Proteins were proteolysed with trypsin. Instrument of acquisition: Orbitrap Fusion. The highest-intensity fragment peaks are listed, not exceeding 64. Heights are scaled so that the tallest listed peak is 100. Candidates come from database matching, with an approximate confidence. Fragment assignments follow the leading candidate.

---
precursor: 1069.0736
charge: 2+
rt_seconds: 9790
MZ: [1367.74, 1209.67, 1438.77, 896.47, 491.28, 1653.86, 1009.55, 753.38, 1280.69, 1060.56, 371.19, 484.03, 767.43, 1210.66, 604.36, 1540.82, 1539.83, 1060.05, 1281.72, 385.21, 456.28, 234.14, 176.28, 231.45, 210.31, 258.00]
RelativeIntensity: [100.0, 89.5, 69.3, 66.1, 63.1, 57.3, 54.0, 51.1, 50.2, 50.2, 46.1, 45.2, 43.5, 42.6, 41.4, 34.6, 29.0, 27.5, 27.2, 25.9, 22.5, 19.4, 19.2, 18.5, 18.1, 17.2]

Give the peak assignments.
y2: 234.14
b4: 371.19
internal-GVDL: 385.21
y5: 491.28
y6: 604.36
b8-NH3: 753.38
y7: 767.43
y8: 896.47
y9: 1009.55
precursor-NH3++: 1060.56
y11: 1209.67
y12: 1280.69
y13: 1367.74
y14: 1438.77
y15: 1539.83
y16: 1653.86

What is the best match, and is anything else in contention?
VGVDLNTASASLLEYISGISK (99%)

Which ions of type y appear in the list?
y2, y5, y6, y7, y8, y9, y11, y12, y13, y14, y15 and y16.

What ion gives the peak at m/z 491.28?
The annotation at m/z 491.28 is y5, which stands for the last 5 residues (SGISK), charge 1+.

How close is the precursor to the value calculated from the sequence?
Expected m/z 1069.0730; deviation +0.6 ppm.

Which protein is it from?
Tex-like protein N-terminal domain protein (CLOSTASPAR_00923, C0CVC0, [Clostridium] asparagiforme), residues 482 to 502.